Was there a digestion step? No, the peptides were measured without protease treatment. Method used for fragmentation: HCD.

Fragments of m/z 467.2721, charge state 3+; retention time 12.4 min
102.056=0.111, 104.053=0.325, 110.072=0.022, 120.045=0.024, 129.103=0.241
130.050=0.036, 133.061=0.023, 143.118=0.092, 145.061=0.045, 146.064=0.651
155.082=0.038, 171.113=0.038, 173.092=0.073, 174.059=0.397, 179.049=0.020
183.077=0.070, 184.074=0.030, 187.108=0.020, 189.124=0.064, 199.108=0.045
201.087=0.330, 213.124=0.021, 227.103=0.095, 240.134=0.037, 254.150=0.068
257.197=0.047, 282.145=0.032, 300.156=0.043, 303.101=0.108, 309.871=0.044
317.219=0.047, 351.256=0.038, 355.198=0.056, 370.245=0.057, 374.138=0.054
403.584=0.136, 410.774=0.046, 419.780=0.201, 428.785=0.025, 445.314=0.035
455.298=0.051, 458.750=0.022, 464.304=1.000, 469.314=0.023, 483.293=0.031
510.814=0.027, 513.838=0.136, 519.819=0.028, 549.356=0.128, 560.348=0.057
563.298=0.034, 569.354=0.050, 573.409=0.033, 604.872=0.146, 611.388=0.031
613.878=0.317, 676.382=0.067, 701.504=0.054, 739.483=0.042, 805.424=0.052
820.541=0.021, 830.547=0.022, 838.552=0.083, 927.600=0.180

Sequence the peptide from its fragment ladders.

Taking the precursor at m/z 467.2721 with its charge of 3+, we get a neutral mass of 1398.794 Da.

y-ion series, C-terminus onward, starting at 19.018 (water plus a proton):
y2 189.124: +170.106 = possibly A + V, or G + L/I (order not shown)
y3 317.219: +128.095 = K
y4 445.314: +128.095 = K
y5 573.409: +128.095 = K
y6 701.504: +128.095 = K
y7 830.547: +129.043 = E
y8 927.600: +97.053 = P
Mass difference, last y ion to MH+: 472.20 = unidentified residues

Reading the b ions from the N-terminus, with a proton (1.007) as the start:
b1 174.059: +173.052 = M with the terminal +42.01
b2 303.101: +129.042 = E
b3 374.138: +71.037 = A

The complement of y 927.600 lies 99.07 from b 374.138: V

Putting the steps together: [+42.0106]-MEAVPEKKKK(170.106 Da). This is not a full sequence.

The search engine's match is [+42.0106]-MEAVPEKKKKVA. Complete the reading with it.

The gap of 170.106 is VA, calculated 170.106.
Calculated mass 1398.790 Da; observed 1398.794 Da.

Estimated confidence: near certain, 99%
Marked peaks: 464.304: y8^2+ | 146.064: a1 | 174.059: b1 | 201.087: internal EA | 104.053: immonium M | 613.878: y11^2+ | 927.600: y8 | 604.872: y11-H2O^2+ | 513.838: y9^2+ | 549.356: y10^2+ | 102.056: immonium E | 303.101: b2 | 227.103: internal PE | 173.092: internal EA-CO | 183.077: internal EA-H2O | 189.124: y2 | 355.198: internal PEK | 374.138: b3 | 701.504: y6 | 455.298: y8-H2O^2+ | 317.219: y3 | 257.197: internal KK | 199.108: internal PE-CO | 300.156: internal EAV | 739.483: internal PEKKKK | 171.113: y2-H2O | 351.256: y6^2+ | 445.314: y4 | 573.409: y5 | 282.145: internal EAV-H2O | 611.388: internal PEKKK | 483.293: internal PEKK | 830.547: y7